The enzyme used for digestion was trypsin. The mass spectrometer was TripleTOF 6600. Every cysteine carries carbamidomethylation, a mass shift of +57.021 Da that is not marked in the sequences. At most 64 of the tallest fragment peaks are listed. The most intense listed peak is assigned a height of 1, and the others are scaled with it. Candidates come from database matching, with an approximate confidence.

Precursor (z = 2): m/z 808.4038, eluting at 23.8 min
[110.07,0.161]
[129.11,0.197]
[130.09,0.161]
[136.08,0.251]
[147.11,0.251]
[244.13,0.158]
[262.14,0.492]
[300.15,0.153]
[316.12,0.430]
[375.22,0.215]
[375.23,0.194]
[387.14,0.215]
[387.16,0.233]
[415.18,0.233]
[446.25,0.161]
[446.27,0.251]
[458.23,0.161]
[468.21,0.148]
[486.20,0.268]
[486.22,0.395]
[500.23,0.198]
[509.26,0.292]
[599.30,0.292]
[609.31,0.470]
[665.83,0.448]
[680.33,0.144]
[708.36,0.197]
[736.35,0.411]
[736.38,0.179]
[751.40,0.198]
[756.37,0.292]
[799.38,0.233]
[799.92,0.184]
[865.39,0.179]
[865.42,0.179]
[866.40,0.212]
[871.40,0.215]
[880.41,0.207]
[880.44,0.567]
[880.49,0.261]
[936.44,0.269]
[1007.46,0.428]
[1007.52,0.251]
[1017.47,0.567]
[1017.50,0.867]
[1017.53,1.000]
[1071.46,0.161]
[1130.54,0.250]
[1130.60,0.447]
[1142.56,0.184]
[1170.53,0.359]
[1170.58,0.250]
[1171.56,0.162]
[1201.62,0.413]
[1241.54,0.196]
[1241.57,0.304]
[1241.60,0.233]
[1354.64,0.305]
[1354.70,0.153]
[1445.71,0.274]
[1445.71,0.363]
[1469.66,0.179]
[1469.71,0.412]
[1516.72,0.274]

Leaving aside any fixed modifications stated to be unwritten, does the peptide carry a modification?
None.

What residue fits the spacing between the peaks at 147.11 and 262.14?
A difference of 115.03 is observed; it matches aspartate (D), residue mass 115.03.

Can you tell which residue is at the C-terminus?
It is lysine (K).

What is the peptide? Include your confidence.
- VADEAIHEAAYALDK (high, 99%)

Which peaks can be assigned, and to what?
110.07 Imm-H
130.09 y1-NH3
147.11 y1
244.13 y2-H2O
262.14 y2
415.18 b4
468.21 b5-H2O
486.22 b5
509.26 y9^2
599.30 b6
609.31 y5
665.83 y12^2
751.40 y7
799.38 precursor-H2O^2
865.39 b8
880.44 y8
936.44 b9
1017.50 y9
1130.60 y10
1170.53 b11
1201.62 y11
1241.57 b12
1354.64 b13
1445.71 y13
1469.71 b14
1516.72 y14

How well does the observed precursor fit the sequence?
Calc. m/z 808.4018, error +2.5 ppm.

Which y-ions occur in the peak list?
y1, y2, y5, y7, y8, y9, y10, y11, y12, y13 and y14.

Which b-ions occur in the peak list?
b4, b5, b6, b8, b9, b11, b12, b13 and b14.

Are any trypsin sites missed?
There are none.